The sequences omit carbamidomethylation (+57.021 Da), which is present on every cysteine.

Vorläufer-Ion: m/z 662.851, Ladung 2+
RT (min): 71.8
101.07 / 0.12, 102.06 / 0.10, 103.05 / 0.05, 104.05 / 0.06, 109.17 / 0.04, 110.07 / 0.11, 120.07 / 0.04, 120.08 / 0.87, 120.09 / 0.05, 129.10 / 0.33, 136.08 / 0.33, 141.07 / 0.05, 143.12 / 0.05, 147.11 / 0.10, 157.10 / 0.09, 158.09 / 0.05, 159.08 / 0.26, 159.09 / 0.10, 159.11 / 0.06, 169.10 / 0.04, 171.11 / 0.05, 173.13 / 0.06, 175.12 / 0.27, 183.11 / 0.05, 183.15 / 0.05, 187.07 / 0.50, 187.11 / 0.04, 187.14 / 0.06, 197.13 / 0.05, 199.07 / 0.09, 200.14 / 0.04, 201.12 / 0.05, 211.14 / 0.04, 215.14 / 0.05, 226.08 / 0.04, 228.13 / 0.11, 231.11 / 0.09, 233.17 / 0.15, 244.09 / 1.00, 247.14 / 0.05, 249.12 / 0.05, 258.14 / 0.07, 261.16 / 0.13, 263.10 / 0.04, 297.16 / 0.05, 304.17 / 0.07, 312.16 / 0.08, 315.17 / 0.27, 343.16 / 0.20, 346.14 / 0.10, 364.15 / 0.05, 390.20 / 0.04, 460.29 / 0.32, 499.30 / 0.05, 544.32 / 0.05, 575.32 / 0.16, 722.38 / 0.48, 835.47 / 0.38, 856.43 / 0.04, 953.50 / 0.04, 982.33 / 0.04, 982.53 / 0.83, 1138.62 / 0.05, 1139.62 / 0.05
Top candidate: DAGVFLFDTIAR [0.99]
Modified residues: none; Molecular formula: C61H93N15O18; Theoretical neutral mass: 1323.6823 Da; Matched intensity: 75%
Fragment ions:
101.07 / 0.12 (unassigned), 102.06 / 0.10 (unassigned), 103.05 / 0.05 (unassigned), 104.05 / 0.06 (unassigned), 109.17 / 0.04 (unassigned), 110.07 / 0.11 (unassigned), 120.07 / 0.04 (unassigned), 120.08 / 0.87 (immonium F), 120.09 / 0.05 (unassigned), 129.10 / 0.33 (internal-GV-CO), 136.08 / 0.33 (unassigned), 141.07 / 0.05 (unassigned), 143.12 / 0.05 (unassigned), 147.11 / 0.10 (unassigned), 157.10 / 0.09 (internal-GV), 158.09 / 0.05 (y1-NH3), 159.08 / 0.26 (a2), 159.09 / 0.10 (unassigned), 159.11 / 0.06 (unassigned), 169.10 / 0.04 (unassigned), 171.11 / 0.05 (unassigned), 173.13 / 0.06 (unassigned), 175.12 / 0.27 (y1), 183.11 / 0.05 (unassigned), 183.15 / 0.05 (unassigned), 187.07 / 0.50 (b2), 187.11 / 0.04 (unassigned), 187.14 / 0.06 (internal-TI-CO), 197.13 / 0.05 (internal-TI-H2O), 199.07 / 0.09 (unassigned), 200.14 / 0.04 (unassigned), 201.12 / 0.05 (unassigned), 211.14 / 0.04 (unassigned), 215.14 / 0.05 (internal-TI), 226.08 / 0.04 (b3-H2O), 228.13 / 0.11 (internal-AGV), 231.11 / 0.09 (unassigned), 233.17 / 0.15 (internal-FL-CO), 244.09 / 1.00 (b3), 247.14 / 0.05 (internal-VF), 249.12 / 0.05 (unassigned), 258.14 / 0.07 (unassigned), 261.16 / 0.13 (internal-FL), 263.10 / 0.04 (internal-FD), 297.16 / 0.05 (unassigned), 304.17 / 0.07 (internal-GVF), 312.16 / 0.08 (unassigned), 315.17 / 0.27 (a4), 343.16 / 0.20 (b4), 346.14 / 0.10 (internal-FDT-H2O), 364.15 / 0.05 (internal-FDT), 390.20 / 0.04 (unassigned), 460.29 / 0.32 (y4), 499.30 / 0.05 (unassigned), 544.32 / 0.05 (unassigned), 575.32 / 0.16 (y5), 722.38 / 0.48 (y6), 835.47 / 0.38 (y7), 856.43 / 0.04 (unassigned), 953.50 / 0.04 (unassigned), 982.33 / 0.04 (unassigned), 982.53 / 0.83 (y8), 1138.62 / 0.05 (y10), 1139.62 / 0.05 (y10 M+1)

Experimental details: Digestion: trypsin. Ion dissociation was performed by HCD.